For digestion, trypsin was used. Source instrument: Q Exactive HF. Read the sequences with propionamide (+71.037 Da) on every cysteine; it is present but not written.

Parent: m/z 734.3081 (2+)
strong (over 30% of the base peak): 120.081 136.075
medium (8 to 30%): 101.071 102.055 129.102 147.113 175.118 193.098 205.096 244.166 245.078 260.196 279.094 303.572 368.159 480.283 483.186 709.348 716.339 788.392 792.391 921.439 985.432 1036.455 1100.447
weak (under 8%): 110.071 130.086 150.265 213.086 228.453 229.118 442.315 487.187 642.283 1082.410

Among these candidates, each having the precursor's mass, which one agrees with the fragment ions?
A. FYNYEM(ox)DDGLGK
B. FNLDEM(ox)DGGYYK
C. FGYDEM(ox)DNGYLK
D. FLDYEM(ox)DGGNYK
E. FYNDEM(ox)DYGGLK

Option C, FGYDEM(ox)DNGYLK.

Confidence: 0.99
Explained peaks:
  136.075 immonium Y
  120.081 immonium F
  129.102 y_1-H2O
  147.113 y_1
  1100.447 y_9
  985.432 y_8
  205.096 b_2
  1036.455 y_9-CH4SO
  709.348 y_6
  260.196 y_2
  480.283 y_4
  368.159 b_3
  792.391 y_7-CH4SO
  483.186 b_4
  102.055 immonium E
  279.094 int YD
  245.078 int DE
  130.086 y_1-NH3